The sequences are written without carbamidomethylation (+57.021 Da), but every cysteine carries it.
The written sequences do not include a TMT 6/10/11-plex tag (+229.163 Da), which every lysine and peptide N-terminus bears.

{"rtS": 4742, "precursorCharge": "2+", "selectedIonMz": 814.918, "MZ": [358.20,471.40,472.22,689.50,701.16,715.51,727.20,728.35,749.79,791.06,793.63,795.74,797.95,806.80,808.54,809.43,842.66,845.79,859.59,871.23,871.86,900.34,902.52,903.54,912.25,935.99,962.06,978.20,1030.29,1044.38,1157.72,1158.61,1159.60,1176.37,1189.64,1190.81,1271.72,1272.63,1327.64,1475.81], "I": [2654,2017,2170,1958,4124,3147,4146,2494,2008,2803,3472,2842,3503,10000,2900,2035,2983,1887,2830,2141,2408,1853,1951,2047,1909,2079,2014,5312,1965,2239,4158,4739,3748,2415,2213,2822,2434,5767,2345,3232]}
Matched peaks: 727.20 (y5), 1157.72 (y8 +PFW), 1271.72 (y9 +N), 358.20 (b1 +Q), 472.22 (b2 +N), 902.52 (b5 +PFW), 1189.64 (b7 +WT), 806.80 (precursor-17^2+), 728.35 (y5 iso1)
Best match: QNPFWWTHQR 0.98
Mods: only the fixed ones; Formula: C74[13C]4H106N21[15N]O17; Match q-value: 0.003; Neutral mass: 1627.821 Da

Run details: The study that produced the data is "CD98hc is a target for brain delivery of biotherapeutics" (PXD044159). Species sampled: Homo sapiens. Proteins were proteolysed with trypsin. Instrument and fragmentation method: Orbitrap Fusion, CID. The fragment scans are low resolution (about ±0.5 m/z).